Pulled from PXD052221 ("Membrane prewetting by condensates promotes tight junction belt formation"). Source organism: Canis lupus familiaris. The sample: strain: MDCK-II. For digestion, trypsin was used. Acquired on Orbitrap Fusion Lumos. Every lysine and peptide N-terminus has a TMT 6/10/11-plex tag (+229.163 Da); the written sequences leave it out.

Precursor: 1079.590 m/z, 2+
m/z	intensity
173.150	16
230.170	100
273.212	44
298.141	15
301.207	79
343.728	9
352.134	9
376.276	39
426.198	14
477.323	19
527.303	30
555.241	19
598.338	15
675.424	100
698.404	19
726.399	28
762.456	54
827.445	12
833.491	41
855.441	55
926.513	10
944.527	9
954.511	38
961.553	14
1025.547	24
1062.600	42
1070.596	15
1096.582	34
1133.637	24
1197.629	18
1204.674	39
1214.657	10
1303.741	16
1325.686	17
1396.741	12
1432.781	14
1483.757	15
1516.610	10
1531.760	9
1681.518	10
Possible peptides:
1. APEAQEVAATQASPTTK: confident
Calculated mass: 2157.1683 Da; Explained intensity: 92%; Bonds covered: 14 of 16; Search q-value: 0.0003; From protein: MAGE family member D2 (MAGED2, A0A8C0NCF1); Taxon: Canis lupus; Precursor neutral mass: 2157.165 Da; Order not shown by the fragments: P2-E3, P14-T15
Explained peaks:
173.150	16	unknown
230.170	100	tag ion
273.212	44	a1
298.141	15	int(PEA)
301.207	79	b1
343.728	9	unknown
352.134	9	unknown
376.276	39	y1
426.198	14	int(PEAQ)
477.323	19	y2
527.303	30	b3
555.241	19	int(PEAQE)
598.338	15	b4
675.424	100	y4
698.404	19	a5
726.399	28	b5
762.456	54	y5
827.445	12	a6
833.491	41	y6
855.441	55	b6
926.513	10	a7
944.527	9	y7-17
954.511	38	b7
961.553	14	y7
1025.547	24	b8
1062.600	42	y8
1070.596	15	precursor-18(2+)
1096.582	34	b9
1133.637	24	y9
1197.629	18	b10
1204.674	39	y10
1214.657	10	unknown
1303.741	16	y11
1325.686	17	b11
1396.741	12	unknown
1432.781	14	y12
1483.757	15	b13
1516.610	10	unknown
1531.760	9	unknown
1681.518	10	unknown